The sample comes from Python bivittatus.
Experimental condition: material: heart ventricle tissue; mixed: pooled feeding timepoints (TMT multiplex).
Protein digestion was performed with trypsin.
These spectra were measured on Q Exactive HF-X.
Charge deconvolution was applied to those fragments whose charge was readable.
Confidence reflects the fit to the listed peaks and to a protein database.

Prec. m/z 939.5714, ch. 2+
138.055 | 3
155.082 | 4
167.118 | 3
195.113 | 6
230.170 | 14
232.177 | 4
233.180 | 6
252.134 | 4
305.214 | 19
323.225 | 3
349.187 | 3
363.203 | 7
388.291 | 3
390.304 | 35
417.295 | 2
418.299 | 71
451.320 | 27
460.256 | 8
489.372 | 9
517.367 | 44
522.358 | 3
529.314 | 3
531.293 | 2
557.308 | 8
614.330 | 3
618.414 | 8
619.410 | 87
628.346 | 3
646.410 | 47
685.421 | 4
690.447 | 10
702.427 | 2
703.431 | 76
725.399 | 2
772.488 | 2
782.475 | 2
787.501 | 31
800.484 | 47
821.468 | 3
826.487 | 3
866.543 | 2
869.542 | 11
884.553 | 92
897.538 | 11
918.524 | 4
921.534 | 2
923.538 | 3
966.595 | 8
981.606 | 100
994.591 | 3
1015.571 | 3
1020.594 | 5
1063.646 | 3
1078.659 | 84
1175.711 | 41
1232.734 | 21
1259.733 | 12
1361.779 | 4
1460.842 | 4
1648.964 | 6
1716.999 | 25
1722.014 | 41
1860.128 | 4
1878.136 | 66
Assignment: [TMTpro]-LVEGPPPPPAPAK[TMTpro], high, 99%
Backbone bonds with an ion: 12 of 12
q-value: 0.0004
Species: Python bivittatus
Order not shown by the fragments: none
Peak assignments:
y7	981.61
y6	884.55
y3	619.41
y8	1078.66
b4	703.43
b1	418.30
prec	1878.14
b5	800.48
b3	646.41
b2	517.37
y9	1175.71
a1	390.30
y5	787.50
y1	451.32
y10	1232.73
whole tag	305.21
b10	1259.73
b6	897.54
a6	869.54
y4	690.45
a2	489.37
a3	618.41
a7	966.60
int. PPPPPA	557.31
int. PPPPA	460.26
int. PPPA	363.20
int. PP	195.11
int. GP	155.08
y12	1460.84
y11	1361.78
b4-H2O	685.42
int. GPP	252.13
b7	994.59
int. GPPP	349.19
y2	522.36
int. PP-CO	167.12
b5-H2O	782.48
a5	772.49
int. PPPAPA	531.29